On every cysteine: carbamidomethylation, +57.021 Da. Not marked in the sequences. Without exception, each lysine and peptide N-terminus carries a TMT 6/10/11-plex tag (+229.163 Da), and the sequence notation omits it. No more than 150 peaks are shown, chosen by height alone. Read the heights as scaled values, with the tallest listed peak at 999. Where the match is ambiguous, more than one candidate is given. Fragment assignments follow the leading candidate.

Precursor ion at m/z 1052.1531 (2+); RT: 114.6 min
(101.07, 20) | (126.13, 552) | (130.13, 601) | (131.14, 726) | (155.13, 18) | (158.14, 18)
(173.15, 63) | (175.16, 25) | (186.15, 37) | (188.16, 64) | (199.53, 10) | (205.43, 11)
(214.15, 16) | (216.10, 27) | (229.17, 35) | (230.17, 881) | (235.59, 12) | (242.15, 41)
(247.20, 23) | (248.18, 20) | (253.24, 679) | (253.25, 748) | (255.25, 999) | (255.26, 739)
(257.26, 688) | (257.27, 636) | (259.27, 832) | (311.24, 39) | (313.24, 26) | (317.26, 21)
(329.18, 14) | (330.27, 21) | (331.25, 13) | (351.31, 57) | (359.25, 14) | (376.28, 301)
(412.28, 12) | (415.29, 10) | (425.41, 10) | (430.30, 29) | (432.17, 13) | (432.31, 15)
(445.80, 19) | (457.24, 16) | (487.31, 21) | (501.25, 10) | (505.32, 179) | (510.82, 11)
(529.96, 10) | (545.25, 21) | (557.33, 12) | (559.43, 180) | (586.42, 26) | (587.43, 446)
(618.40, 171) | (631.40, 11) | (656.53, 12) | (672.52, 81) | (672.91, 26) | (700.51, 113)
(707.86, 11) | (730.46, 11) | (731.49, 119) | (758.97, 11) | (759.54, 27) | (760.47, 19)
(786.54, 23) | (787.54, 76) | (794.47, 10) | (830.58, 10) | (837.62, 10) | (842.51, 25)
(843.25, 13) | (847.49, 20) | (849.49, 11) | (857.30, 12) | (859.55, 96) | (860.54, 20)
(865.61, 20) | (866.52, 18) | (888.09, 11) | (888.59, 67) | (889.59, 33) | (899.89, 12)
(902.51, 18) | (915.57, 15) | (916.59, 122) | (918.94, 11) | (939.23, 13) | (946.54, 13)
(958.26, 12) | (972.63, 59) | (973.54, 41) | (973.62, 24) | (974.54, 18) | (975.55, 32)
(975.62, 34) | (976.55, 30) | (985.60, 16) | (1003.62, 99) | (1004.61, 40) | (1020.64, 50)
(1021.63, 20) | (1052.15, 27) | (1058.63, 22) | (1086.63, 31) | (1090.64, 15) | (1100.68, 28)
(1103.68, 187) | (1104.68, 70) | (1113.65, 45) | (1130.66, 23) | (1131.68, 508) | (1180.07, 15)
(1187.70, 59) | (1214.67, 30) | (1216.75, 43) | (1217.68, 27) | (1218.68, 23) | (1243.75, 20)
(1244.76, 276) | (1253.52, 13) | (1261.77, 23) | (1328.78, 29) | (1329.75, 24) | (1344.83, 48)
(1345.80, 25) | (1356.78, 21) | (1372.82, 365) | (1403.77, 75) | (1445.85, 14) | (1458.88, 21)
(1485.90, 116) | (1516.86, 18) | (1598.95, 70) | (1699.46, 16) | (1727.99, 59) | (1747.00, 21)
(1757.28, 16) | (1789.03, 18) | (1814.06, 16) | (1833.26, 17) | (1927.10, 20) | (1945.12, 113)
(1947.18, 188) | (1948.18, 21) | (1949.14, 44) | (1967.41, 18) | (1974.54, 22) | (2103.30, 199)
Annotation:
  376.28 y1 +K
  505.32 y2 +E
  618.40 y3 +L
  731.49 y4 +L
  859.55 y5 +Q
  972.63 y6 +I
  1100.68 y7 +Q
  587.43 b1 +K
  700.51 b2 +I
  787.54 b3 +S
  916.59 b4 +E
  1003.62 b5 +S
  1131.68 b6 +Q
  1244.76 b7 +I
  1372.82 b8 +Q
  1485.90 b9 +L
  359.25 y1-NH3
  487.31 y2-H2O
  842.51 y5-NH3
  985.60 b5-H2O
  557.33 b6-H2O 2+
  559.43 a1
  672.52 a2
  759.54 a3
  888.59 a4
  975.62 a5
  1103.68 a6
  1344.83 a8
  1052.15 prec 2+
  2103.30 prec
  329.18 internal SQI
  432.17 internal SESQ
  457.24 internal SQIQ
  101.07 imm Q
  230.17 whole tag
  126.13 reporter ion
  130.13 reporter ion
  131.14 reporter ion
Best candidate: KISESQIQLLEK - high, 99%
Modifications: only the fixed ones
Error: -0.1 ppm
Intensity explained: 46%
From protein: Vitellogenin (MGAL_10B083961, A0A8B6F3S5)
Location: 1704-1715
Taxon: Mytilus galloprovincialis
Stretches of unproven order: none

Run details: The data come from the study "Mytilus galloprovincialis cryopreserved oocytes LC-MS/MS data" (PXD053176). Origin (species): Mytilus galloprovincialis. Experimental condition: material: oocytes; multiplexed conditions: seawater control, DMSO 1.5 M, ethylene glycol 1.5 M, each cryoprotectant with flash freezing or monitored slow freezing; fraction: 6. Digestion: trypsin. Tandem mass spectra were obtained on LTQ Orbitrap Elite.